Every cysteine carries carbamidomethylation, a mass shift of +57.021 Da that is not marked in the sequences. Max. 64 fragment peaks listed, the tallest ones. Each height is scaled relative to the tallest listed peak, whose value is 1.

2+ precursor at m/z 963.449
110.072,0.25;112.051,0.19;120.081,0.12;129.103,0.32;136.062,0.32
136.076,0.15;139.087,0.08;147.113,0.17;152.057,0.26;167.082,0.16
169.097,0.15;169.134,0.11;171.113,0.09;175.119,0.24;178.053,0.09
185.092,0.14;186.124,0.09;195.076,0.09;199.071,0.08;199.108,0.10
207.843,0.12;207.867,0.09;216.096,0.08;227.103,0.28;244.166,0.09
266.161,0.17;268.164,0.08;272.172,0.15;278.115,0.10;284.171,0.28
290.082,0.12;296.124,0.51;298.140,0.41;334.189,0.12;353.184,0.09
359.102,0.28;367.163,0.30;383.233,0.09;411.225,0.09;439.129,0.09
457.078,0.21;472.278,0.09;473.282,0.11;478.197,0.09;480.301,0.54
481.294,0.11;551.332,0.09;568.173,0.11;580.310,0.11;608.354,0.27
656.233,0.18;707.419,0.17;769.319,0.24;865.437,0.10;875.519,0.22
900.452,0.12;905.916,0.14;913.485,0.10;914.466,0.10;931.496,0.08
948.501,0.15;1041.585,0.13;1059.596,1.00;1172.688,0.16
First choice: CES(ph)PEALPSPAVGAPVHK (very strong)
Mods: phosphorylation on S3
Chemical formula: C80H129N22O29PS
Cleavages seen: 12 of 17
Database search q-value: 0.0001
Protein match: Uncharacterized protein (NCU08599, V5IRJ0)
Location: 13-30
Taxon: Neurospora crassa
Measured neutral mass: 1924.883 Da
Ions assigned:
  147.113 y1 +K
  284.171 y2 +H
  383.233 y3 +V
  480.301 y4 +P
  551.332 y5 +A
  608.354 y6 +G
  707.419 y7 +V
  875.519 y9 +PA
  1059.596 y11 +PS
  1172.688 y12 +L
  290.082 b2 +CE
  457.078 b3 +S(ph)
  129.103 y1-H2O
  266.161 y2-H2O
  1041.585 y11-H2O
  359.102 b3-H3PO4
  656.233 b6-H3PO4
  769.319 b7-H3PO4
  914.466 prec-H3PO4 2+
  268.164 internal PAV
  298.140 internal PEA
  334.189 internal PVH
  353.184 internal PSPA
  411.225 internal PEAL
  110.072 imm H

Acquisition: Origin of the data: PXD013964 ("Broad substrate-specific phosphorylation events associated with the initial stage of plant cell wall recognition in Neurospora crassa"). organism=Neurospora crassa. Conditions of this sample: strain: FGSC 2489; genotype: wild type; medium: Vogel's salts, pre-grown on 2% sucrose; treatment: D-glucose; dose: 2 mM; time: 2 minute; extract: IMAC phosphopeptide enrichment. Protease: trypsin. The measurements were made on Q Exactive.